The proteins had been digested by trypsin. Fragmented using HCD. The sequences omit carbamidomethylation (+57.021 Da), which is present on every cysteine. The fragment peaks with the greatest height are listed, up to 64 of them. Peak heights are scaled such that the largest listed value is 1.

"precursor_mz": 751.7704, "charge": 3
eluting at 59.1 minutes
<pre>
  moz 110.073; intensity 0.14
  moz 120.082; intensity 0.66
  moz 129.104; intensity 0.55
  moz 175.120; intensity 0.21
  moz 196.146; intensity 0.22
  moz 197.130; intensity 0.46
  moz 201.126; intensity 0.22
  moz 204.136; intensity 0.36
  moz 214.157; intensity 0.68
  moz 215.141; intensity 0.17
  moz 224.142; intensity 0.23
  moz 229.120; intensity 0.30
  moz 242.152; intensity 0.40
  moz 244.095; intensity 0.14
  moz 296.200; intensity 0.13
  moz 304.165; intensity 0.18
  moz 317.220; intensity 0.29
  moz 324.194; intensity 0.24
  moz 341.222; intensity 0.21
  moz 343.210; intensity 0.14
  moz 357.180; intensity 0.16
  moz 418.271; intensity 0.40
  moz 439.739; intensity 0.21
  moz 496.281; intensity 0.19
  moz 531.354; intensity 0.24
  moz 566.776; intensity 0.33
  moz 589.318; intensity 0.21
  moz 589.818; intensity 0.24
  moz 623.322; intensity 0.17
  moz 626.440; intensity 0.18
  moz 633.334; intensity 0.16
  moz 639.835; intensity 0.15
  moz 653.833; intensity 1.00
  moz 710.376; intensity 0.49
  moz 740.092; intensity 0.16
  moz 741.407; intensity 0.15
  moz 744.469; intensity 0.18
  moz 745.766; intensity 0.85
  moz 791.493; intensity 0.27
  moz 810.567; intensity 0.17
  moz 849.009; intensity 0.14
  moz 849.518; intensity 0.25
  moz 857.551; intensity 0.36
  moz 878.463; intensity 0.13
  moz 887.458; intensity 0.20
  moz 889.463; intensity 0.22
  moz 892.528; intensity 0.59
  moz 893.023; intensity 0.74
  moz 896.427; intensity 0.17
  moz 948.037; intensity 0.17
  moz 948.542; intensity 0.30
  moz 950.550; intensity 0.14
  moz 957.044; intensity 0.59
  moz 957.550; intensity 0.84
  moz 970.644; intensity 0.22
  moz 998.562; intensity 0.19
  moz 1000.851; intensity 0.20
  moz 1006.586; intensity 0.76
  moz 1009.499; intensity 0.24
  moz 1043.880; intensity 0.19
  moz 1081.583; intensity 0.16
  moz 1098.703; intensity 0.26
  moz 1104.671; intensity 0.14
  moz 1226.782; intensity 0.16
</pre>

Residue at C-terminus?
K, that is, lysine.

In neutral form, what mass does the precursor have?
The calculation (m/z − 1.00728) × 3 returns 2252.289 Da.

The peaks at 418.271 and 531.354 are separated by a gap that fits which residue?
The peaks are 113.083 apart, matching leucine or isoleucine (L/I) with residue mass 113.084.

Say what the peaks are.
y1-H2O = 129.104, int. LT-H2O = 197.130, y4-NH3++ = 201.126, y2 = 204.136, a2 = 214.157, int. LT = 215.141, b2-H2O = 224.142, int. VE = 229.120, b2 = 242.152, y3 = 317.220, b3-NH3 = 324.194, b3 = 341.222, y4 = 418.271, y5 = 531.354, b12-H2O++ = 633.334, y7 = 744.469, parent-H2O+++ = 745.766, y15++ = 791.493, y16++ = 849.009, y16++ iso1 = 849.518, y8 = 857.551, y17++ = 892.528, y17++ iso1 = 893.023, b9-H2O = 896.427, y18-H2O++ = 948.037, y18-NH3++ = 948.542, y18++ = 957.044, y18++ iso1 = 957.550, y9 = 970.644, y19++ = 1006.586, b10-H2O = 1009.499, y10 = 1098.703, y11 = 1226.782

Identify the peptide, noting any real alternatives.
QLVESDANGLKQILNVLTLGK 99%